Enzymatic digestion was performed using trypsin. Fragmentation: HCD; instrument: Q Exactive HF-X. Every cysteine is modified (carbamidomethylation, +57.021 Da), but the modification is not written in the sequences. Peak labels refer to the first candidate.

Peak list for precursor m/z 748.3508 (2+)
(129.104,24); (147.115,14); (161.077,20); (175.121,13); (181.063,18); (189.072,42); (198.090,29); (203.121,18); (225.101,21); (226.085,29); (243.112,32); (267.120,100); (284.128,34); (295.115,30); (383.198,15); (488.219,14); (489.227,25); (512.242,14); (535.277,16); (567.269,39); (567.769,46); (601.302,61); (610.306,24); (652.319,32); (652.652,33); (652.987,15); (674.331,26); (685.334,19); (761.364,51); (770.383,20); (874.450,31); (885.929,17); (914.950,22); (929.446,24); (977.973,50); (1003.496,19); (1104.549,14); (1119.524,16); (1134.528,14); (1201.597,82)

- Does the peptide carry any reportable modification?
  Yes, it carries oxidation on M1.

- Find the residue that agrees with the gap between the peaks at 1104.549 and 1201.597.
  The separation is 97.048, consistent with proline (P) at residue mass 97.053.

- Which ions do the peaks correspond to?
  175.121 [y1], 674.331 [y6], 761.364 [y7], 874.450 [y8], 1003.496 [y9], 1104.549 [y10], 1201.597 [y11], 601.302 [y11^2], 295.115 [b2], 267.120 [a2]

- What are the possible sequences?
  M(ox)FPTELSGGEQQR, probability 0.90

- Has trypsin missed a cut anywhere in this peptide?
  Missed cleavages: none.

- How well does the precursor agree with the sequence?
  That is an error of +6.5 ppm, since the calculated m/z is 748.3459.

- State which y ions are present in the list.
  y1, y6, y7, y8, y9, y10 and y11.